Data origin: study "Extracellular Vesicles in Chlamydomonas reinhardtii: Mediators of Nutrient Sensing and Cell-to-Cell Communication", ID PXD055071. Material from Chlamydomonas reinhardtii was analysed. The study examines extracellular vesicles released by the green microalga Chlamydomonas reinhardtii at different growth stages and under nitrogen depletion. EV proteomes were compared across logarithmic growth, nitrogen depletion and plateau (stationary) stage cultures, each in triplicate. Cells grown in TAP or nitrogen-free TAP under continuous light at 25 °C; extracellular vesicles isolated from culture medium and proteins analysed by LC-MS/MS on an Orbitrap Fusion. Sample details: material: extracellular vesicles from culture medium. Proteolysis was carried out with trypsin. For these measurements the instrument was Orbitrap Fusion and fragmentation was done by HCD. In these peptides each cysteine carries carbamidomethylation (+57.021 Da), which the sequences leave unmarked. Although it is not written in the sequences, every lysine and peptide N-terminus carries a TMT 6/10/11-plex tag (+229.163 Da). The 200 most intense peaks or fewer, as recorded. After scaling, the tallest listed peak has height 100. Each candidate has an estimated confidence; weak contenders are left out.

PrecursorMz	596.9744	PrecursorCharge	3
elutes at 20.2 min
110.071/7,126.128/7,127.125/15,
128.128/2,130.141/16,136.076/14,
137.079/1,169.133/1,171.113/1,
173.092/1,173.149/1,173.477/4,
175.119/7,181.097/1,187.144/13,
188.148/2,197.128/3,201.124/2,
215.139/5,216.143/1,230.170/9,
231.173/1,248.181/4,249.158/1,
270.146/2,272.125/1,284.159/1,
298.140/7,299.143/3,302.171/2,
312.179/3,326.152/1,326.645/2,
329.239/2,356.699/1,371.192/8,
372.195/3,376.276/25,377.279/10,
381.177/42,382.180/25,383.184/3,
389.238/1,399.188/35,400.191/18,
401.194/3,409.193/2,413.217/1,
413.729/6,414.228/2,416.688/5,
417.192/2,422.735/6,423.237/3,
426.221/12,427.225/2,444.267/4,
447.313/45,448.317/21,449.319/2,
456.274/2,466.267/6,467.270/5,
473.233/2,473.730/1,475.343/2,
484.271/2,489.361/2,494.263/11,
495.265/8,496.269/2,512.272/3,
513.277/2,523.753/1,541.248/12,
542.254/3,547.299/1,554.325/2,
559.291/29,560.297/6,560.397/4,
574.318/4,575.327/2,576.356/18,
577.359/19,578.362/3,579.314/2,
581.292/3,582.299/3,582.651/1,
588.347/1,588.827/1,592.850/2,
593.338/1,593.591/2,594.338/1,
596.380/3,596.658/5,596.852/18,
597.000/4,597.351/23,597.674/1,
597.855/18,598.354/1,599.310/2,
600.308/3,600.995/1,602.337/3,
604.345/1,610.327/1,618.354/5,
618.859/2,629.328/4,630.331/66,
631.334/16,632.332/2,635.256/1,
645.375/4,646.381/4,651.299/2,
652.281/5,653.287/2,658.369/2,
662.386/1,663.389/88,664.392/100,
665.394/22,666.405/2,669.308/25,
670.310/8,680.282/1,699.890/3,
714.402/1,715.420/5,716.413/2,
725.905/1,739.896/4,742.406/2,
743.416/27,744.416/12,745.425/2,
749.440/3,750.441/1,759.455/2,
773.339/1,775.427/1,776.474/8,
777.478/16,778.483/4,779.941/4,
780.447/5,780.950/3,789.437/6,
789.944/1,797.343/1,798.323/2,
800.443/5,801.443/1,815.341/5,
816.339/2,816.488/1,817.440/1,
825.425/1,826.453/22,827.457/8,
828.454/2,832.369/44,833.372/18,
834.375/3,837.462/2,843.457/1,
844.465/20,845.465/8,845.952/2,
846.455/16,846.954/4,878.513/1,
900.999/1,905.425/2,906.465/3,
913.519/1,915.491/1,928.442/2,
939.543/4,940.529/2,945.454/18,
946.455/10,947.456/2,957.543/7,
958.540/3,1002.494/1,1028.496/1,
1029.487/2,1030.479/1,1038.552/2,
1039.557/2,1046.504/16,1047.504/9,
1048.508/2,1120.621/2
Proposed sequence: VDDAITLYQDNHR
Estimated confidence: 99%
Matched intensity: 39%
Bonds covered: 12 of 12
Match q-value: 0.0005
Protein: Intraflagellar transport protein 172 (IFT172, Q5DM57)
Measured neutral mass: 1787.901 Da
Order not shown by the fragments: none
Fragment assignments:
110.071,Imm-H
126.128,tag reporter
127.125,tag reporter
128.128,tag reporter
130.141,tag reporter
136.076,Imm-Y
137.079,Imm-Y 13C
175.119,y1
230.170,whole tag
231.173,whole tag 13C
312.179,y2
326.152,y5-H2O++
326.645,y5-NH3++
329.239,b1
409.193,y3-NH3
416.688,y6++
417.192,y6++ 13C
426.221,y3
427.225,y3 13C
444.267,b2
473.233,y7++
473.730,y7++ 13C
523.753,y8++
541.248,y4
542.254,y4 13C
559.291,b3
560.297,b3 13C
602.337,a4
630.331,b4
631.334,b4 13C
632.332,b4 13C2
651.299,y5-H2O
652.281,y5-NH3
653.287,y5-NH3 13C
669.308,y5
670.310,y5 13C
715.420,a5
743.416,b5
744.416,b5 13C
745.425,b5 13C2
815.341,y6-NH3
816.339,y6-NH3 13C
826.453,b6-H2O
827.457,b6-H2O 13C
828.454,b6-H2O 13C2
832.369,y6
833.372,y6 13C
834.375,y6 13C2
844.465,b6
845.465,b6 13C
939.543,b7-H2O
945.454,y7
946.455,y7 13C
947.456,y7 13C2
957.543,b7
958.540,b7 13C
1028.496,y8-H2O
1029.487,y8-NH3
1046.504,y8
1047.504,y8 13C
1048.508,y8 13C2
1120.621,b8